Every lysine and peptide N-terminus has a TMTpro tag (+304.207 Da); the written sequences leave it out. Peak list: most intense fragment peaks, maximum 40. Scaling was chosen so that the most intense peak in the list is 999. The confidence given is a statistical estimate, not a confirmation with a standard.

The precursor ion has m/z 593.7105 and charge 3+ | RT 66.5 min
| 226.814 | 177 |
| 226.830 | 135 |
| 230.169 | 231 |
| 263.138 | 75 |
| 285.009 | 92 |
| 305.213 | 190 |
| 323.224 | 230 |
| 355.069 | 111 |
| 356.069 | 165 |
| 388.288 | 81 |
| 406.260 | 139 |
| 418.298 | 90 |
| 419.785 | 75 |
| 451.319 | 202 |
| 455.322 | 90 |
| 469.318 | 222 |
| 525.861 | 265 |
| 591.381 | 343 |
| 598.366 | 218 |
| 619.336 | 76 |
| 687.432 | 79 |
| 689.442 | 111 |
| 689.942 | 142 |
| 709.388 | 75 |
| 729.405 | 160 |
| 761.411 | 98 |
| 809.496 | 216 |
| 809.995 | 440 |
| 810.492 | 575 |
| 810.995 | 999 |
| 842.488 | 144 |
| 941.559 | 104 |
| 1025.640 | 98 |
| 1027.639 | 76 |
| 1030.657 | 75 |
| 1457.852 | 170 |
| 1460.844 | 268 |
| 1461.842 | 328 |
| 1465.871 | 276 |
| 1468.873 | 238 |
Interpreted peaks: 305.213 = cleaved tag, 406.260 = b1, 419.785 = b2++, 469.318 = b3++, 525.861 = b4++, 591.381 = b5++, 598.366 = y5, 687.432 = y9++, 689.442 = b7++, 689.942 = b7++ M+1, 729.405 = y6, 842.488 = y7, 941.559 = y8
Sequence: TKVIMPVLNR (prob. 99%)
Formula: C68[13C]14H145N17[15N]4O19S; Mass error: -0.0 ppm; Share of listed intensity explained: 28%; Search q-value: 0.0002; Protein: Uncharacterized protein (Bd2386, Q6MKK2); Position in protein: 164-173; Precursor neutral mass: 1778.110 Da

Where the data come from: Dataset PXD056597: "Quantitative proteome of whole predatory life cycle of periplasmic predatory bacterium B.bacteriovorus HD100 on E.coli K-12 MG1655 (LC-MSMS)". Sample: Bdellovibrio bacteriovorus HD100. Recorded for this sample: strain: HD100 and K-12 MG1655; material: cell pellet; genotype: wild type; medium: Ca/HEPES buffer. Digestion enzyme: trypsin. Instrument for these spectra: Orbitrap Fusion Lumos.